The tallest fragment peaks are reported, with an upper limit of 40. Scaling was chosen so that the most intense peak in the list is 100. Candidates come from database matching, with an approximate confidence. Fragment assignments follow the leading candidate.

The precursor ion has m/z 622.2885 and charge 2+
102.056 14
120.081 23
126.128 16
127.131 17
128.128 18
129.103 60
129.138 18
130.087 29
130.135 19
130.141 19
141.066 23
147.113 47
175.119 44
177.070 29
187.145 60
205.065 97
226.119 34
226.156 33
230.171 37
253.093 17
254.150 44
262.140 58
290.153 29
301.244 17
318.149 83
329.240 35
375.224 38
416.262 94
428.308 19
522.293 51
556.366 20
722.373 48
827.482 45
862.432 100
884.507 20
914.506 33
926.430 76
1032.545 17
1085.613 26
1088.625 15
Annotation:
147.113  y1 +K
262.140  y2 +D
375.224  y3 +L
522.293  y4 +F
722.373  y6 +AE
926.430  y8 +GM(ox)
205.065  b2 +M(ox)G
318.149  b3 +I
129.103  y1-H2O
130.087  y1-NH3
862.432  y8-CH4SO
1032.545  y10-CH4SO
141.066  b2-CH4SO
254.150  b3-CH4SO
177.070  a2
290.153  a3
102.056  E immonium
120.081  F immonium
Matches:
1. M(ox)GIGM(ox)AEFLDK (confident, 99%)
Calculated monoisotopic mass: 1242.5624 Da; Precursor error: +0.0 ppm; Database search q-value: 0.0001; Source protein: Squalene synthase (FDFT1, P37268); Location: 150-160; Protein's organism: Homo sapiens; Neutral mass: 1242.562 Da; Stretches of unproven order: M1-G2, G4-M5, A6-E7

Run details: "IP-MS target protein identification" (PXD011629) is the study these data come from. Conditions of this sample: material: SDS-PAGE gel band of immunoprecipitate; treatment: immunoprecipitation with monoclonal antibody; extract: antibody pull-down, in-gel digest. The peptides result from digestion with trypsin. Fragment ions were generated by HCD.